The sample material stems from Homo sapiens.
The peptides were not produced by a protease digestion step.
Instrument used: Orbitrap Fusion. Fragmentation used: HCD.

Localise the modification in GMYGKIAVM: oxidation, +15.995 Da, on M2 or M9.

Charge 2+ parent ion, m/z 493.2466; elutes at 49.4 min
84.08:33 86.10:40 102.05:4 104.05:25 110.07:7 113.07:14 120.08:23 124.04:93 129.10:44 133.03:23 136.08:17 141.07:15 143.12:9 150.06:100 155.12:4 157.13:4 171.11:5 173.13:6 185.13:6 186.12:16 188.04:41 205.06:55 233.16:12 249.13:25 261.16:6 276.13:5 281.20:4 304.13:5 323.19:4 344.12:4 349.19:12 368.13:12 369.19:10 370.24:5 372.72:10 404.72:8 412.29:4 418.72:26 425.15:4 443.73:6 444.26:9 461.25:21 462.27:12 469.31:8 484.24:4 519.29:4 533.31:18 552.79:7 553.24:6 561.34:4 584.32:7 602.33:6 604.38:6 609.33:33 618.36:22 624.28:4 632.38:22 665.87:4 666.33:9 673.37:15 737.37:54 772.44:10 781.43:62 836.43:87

The location is M2: GM(ox)YGKIAVM. y1 at 150.06, y7 at 781.43 and b8 at 836.43: consistent with M2, not with M9.

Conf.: very high, 99%
Peaks accounted for: 150.06 = y1 | 836.43 = b8 | 781.43 = y7 | 205.06 = b2 | 737.37 = b7 | 86.10 = L/I immonium | 84.08 = K-NH3 immonium | 418.72 = b8 2+ | 104.05 = M immonium | 249.13 = y2 | 618.36 = y6 | 461.25 = prec-CH4SO 2+ | 136.08 = Y immonium | 186.12 = internal GK | 141.07 = b2-CH4SO | 673.37 = b7-CH4SO | 349.19 = internal YGK | 462.27 = internal YGKI | 368.13 = b3 | 369.19 = b7 2+ | 772.44 = b8-CH4SO | 666.33 = b6 | 143.12 = internal AV-CO | 185.13 = internal IA | 553.24 = b5 | 602.33 = b6-CH4SO | 370.24 = internal GKIA | 171.11 = internal AV | 304.13 = b3-CH4SO | 484.24 = prec-H2O 2+ | 157.13 = internal IA-CO | 561.34 = y5 | 425.15 = b4 | 412.29 = internal KIAV